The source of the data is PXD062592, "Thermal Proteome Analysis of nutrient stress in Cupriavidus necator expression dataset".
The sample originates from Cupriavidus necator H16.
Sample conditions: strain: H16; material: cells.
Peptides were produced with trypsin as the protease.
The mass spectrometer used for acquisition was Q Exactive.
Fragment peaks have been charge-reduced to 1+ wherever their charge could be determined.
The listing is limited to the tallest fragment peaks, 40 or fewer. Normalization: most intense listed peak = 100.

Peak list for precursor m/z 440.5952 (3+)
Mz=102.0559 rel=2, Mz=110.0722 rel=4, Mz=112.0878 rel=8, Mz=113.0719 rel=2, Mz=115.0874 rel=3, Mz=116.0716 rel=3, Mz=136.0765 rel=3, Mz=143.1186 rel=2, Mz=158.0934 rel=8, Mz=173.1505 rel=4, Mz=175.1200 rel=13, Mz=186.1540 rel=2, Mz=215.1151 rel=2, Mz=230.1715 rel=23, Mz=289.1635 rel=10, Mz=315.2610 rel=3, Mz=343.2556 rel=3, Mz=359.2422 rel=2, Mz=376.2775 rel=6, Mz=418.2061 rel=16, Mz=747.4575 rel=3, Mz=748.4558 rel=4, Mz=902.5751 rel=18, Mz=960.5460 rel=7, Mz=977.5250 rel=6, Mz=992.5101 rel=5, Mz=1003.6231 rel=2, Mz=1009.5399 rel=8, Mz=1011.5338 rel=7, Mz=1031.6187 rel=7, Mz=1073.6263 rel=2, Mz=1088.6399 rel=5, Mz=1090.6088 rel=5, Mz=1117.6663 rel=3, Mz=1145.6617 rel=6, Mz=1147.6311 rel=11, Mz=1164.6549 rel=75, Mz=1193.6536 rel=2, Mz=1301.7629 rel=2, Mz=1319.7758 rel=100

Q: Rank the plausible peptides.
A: (tmt)-LSK(tmt)DEGGR
Confidence: 98%
Other contenders: none

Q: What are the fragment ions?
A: y1 at 175.1200; y3 at 289.1635; y4 at 418.2061; y7 at 977.5250; b1 at 343.2556; b4 at 902.5751; b5 at 1031.6187; b6 at 1088.6399; b7 at 1145.6617; y1-NH3 at 158.0934; y2-NH3 at 215.1151; a1 at 315.2610; a5 at 1003.6231; a7 at 1117.6663; precursor at 1319.7758; imm(E) at 102.0559; imm(R-NH3) at 112.0878; cleaved tag at 230.1715

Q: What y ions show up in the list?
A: y1, y3, y4 and y7.

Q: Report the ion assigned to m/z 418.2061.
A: The annotation at m/z 418.2061 is y4, which stands for the last 4 residues (EGGR), charge 1+.

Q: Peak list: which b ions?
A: b1, b4, b5, b6 and b7.

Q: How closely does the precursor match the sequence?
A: Calculation gives m/z 440.5943, hence an error of +2.1 ppm.